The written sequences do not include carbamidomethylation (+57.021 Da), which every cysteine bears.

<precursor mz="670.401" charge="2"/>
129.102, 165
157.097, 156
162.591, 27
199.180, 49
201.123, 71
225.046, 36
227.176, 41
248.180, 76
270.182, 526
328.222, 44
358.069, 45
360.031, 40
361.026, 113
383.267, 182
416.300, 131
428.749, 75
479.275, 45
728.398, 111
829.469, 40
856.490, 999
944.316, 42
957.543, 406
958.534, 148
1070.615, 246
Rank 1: (carb)-ILLTPIDDLRK (0.85)
Theoretical neutral mass: 1338.7871 Da | Share of listed intensity explained: 80% | Backbone bonds with an ion: 5 of 10 | Order not fixed by the main ion series: P5-D8, L9-K11
Labelled peaks:
  129.10 a1
  157.10 b1
  199.18 LL-28 internal
  227.18 LL internal
  270.18 b2
  328.22 LLT internal
  383.27 b3
  416.30 y3
  428.75 y7(2+)
  479.28 y8(2+)
  856.49 y7
  957.54 y8
  1070.62 y9

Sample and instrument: Organisms in this study: Spodoptera frugiperda and Trichoplusia ni. Proteins were subjected to digestion with trypsin. Fragments with a clear isotope pattern were recalculated as singly charged ions.